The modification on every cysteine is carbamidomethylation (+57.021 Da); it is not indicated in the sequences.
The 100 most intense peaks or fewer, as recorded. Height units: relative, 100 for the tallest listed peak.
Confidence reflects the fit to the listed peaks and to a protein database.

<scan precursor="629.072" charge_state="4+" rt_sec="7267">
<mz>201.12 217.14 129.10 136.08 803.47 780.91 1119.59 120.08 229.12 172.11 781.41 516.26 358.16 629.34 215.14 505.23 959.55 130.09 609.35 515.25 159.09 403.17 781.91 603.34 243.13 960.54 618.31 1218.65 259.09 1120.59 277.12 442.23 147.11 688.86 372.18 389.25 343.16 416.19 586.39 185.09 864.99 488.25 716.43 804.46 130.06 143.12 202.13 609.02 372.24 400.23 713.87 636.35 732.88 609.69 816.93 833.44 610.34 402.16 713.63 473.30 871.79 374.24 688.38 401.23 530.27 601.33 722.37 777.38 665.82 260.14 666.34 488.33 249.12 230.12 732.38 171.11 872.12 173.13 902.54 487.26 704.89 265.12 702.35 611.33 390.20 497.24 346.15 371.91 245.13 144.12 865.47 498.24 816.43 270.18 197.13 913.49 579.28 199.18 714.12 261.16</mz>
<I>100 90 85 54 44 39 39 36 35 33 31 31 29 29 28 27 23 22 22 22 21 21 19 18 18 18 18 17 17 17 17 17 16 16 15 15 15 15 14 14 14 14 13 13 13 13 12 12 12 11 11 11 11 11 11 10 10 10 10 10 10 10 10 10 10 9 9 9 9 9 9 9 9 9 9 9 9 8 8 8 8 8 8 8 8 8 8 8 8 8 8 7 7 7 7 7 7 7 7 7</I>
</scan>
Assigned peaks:
  147.11 y1 +K
  389.25 y4 +GGK
  488.33 y5 +V
  603.34 y6 +D
  716.43 y7 +L
  803.47 y8 +S
  902.54 y9 +V
  959.55 y10 +G
  1119.59 y11 +C
  1218.65 y12 +V
  688.86 y14^2 +SA
  732.38 y15^2 +S
  780.91 y16^2 +P
  816.43 y17^2 +A
  229.12 b2 +DI
  358.16 b3 +E
  505.23 b4 +F
  618.31 b5 +I
  129.10 y1-H2O
  130.09 y1-NH3
  601.33 y12-NH3^2
  636.35 y13-H2O^2
  201.12 a2
  343.16 internal APSS
  442.23 internal PSSAV
  120.08 F immonium
  136.08 Y immonium
  202.13 a2 M+1
  230.12 b2 M+1
  732.88 y15^2 M+1
  781.41 y16^2 M+1
  781.91 y16^2 M+2
  816.93 y17^2 M+1
  1120.59 y11 M+1
Proposed sequence: DIEFIYTAPSSAVCGVSLDVGGKK
Assignment confidence: almost certain, 99%
Modifications: only the fixed ones | Chemical formula: C111H177N27O37S | Theoretical neutral mass: 2512.2519 Da | Share of listed intensity explained: 49% | Precursor neutral mass: 2512.259 Da | Order not shown by the fragments: D1-I2, Y6-T7, S11-A12, G21-K23

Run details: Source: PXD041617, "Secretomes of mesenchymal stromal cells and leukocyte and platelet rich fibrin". Sample organism: Homo sapiens. Sample conditions: material: L-PRF conditioned medium; extract: conditioned medium, 3 kDa ultrafiltration. The protein sample was treated with trypsin for digestion. MS2 spectra: HCD, acquired on LTQ Orbitrap Elite.